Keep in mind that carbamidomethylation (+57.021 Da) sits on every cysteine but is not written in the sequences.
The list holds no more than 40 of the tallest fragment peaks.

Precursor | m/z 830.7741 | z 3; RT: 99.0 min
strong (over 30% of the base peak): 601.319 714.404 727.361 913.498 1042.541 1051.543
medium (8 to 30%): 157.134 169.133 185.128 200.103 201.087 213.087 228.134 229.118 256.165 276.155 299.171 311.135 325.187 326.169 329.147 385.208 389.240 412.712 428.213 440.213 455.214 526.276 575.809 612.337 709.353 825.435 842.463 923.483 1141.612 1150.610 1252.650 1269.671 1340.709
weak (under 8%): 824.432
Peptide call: ALAEGGLDPVQVAQVEAQLPDIEK
Conf.: 0.99
Mods: none | Molecular formula: C109H180N28O38 | Monoisotopic mass: 2489.3013 Da | Precursor error: -0.3 ppm | Intensity explained: 93% | Bonds covered: 17 of 23 | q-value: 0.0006 | Measured neutral mass: 2489.300 Da | Peptide ends: one end was not made by the enzyme | Order not shown by the fragments: A1-L2, G5-L7, P9-V10, P20-D21, E23-K24
Annotated peaks:
ion	m/z
a2	157.134
b2	185.128
internal AQ	200.103
internal AE	201.087
internal DP	213.087
internal VQ	228.134
internal LD	229.118
b3	256.165
y2	276.155
internal QVA	299.171
internal EAQ-H2O	311.135
internal PVQ	325.187
internal LDP	326.169
internal EAQ	329.147
b4	385.208
y3	389.240
internal AQVE	428.213
internal DPVQ	440.213
internal PDIE	455.214
y5	601.319
b7	612.337
b8-H2O	709.353
y6	714.404
b8	727.361
y7-NH3	825.435
y7	842.463
y8	913.498
b10	923.483
y9	1042.541
b11	1051.543
y10	1141.612
b12	1150.610
y11-NH3	1252.650
y11	1269.671
y12	1340.709

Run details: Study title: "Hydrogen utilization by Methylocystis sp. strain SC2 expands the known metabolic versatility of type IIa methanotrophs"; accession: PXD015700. The sample analysed here came from Methylocystis hydrogenophila. Conditions of this sample: strain: SC2; material: cells. enzyme=trypsin. Mass spectrometer used: Q Exactive.